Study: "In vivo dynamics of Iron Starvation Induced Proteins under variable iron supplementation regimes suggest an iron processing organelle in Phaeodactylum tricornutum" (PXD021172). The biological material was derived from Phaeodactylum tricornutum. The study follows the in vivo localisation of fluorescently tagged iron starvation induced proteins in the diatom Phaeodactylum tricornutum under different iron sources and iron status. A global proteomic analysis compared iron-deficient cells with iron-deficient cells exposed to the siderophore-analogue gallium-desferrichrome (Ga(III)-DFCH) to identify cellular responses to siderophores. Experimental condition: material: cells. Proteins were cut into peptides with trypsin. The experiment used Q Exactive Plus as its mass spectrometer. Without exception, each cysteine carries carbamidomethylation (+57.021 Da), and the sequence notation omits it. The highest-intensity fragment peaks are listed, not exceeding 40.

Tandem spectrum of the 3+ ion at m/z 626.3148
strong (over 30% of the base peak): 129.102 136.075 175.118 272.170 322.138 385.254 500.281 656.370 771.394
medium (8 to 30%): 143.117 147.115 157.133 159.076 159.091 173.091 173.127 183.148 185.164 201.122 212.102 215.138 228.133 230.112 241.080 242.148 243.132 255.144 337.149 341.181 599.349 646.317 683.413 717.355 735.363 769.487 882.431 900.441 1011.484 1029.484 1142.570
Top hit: TGYIQTALEEDGVDIPR (prob. 99%)
Calculated monoisotopic mass: 1875.9214 Da; Error: +0.6 ppm; Bonds covered: 12 of 16; Source protein: Oxidoreductase FAD/NAD(P)-binding domain-containing protein (PTTT1_LOCUS20174, A0A8J9SUX6); Taxon: Phaeodactylum tricornutum; Measured neutral mass: 1875.923 Da; Order not shown by the fragments: T1-G2, I4-A7
Fragment annotation: 175.118 [y1+ +R], 272.170 [y2+ +P], 385.254 [y3+ +I], 500.281 [y4+ +D], 599.349 [y5+ +V], 656.370 [y6+ +G], 771.394 [y7+ +D], 900.441 [y8+ +E], 1029.484 [y9+ +E], 1142.570 [y10+ +L], 159.076 [b2+ +TG], 322.138 [b3+ +Y], 735.363 [b7+], 255.144 [y2-NH3+], 882.431 [y8-H2O+], 646.317 [b6-H2O+], 717.355 [b7-H2O+], 173.091 [int(TA)], 212.102 [int(QT-H2O)], 215.138 [int(LE-CO)], 230.112 [int(QT)], 242.148 [int(IQ)], 243.132 [int(LE)], 136.075 [Y immonium]